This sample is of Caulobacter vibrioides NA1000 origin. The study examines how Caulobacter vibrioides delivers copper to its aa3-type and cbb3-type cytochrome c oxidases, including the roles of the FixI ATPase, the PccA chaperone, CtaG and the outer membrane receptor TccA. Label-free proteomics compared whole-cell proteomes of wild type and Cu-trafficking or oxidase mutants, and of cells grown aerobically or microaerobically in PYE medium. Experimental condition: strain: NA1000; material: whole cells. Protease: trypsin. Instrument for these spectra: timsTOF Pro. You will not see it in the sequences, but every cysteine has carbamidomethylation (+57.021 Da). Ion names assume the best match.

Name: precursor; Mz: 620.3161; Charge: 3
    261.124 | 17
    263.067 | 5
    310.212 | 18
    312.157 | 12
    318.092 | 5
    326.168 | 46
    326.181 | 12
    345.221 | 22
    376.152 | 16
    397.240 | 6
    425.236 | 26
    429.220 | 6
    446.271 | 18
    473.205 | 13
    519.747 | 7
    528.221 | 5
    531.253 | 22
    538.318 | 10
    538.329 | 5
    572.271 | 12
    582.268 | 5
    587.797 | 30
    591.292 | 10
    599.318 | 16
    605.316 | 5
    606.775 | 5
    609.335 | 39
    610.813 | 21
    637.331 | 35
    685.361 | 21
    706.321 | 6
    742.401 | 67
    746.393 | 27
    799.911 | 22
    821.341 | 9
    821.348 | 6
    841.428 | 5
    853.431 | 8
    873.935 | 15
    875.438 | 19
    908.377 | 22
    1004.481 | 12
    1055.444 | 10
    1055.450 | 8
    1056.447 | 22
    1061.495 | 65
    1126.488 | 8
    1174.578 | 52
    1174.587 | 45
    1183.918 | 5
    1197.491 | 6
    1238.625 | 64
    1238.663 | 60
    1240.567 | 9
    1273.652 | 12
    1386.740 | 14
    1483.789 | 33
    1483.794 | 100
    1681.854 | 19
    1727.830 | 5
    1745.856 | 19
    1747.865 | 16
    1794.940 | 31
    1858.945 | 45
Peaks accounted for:
- 345.221: y3
- 446.271: y4
- 609.335: y5
- 746.393: y6
- 875.438: y7
- 1004.481: y8
- 1061.495: y9
- 531.253: y9^2+
- 1174.587: y10
- 587.797: y10^2+
- 1273.652: y11
- 637.331: y11^2+
- 1386.740: y12
- 1483.789: y13
- 742.401: y13^2+
- 799.911: y14^2+
- 1745.856: y15
- 261.124: b2
- 376.152: b3
- 473.205: b4
- 685.361: b6
- 429.220: y7-H2O^2+
- 1681.854: y15-CH4SO
- 1727.830: y15-H2O
- 312.157: b3-CH4SO
- 1858.945: precursor
- 310.212: int. PLV
- 326.168: int. DPL
- 425.236: int. DPLV
Possible identities:
#1 IM(+15.99)DPLVIGEEHYTVAR - secure
Mods: oxidation on M2 | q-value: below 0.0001 | Protein: ATP synthase subunit beta (atpD, Q9A2V9) | Position in protein: 419-434 | Protein's organism: Caulobacter vibrioides | Neutral mass: 1857.926 Da | Order not fixed by the main ion series: V14-R16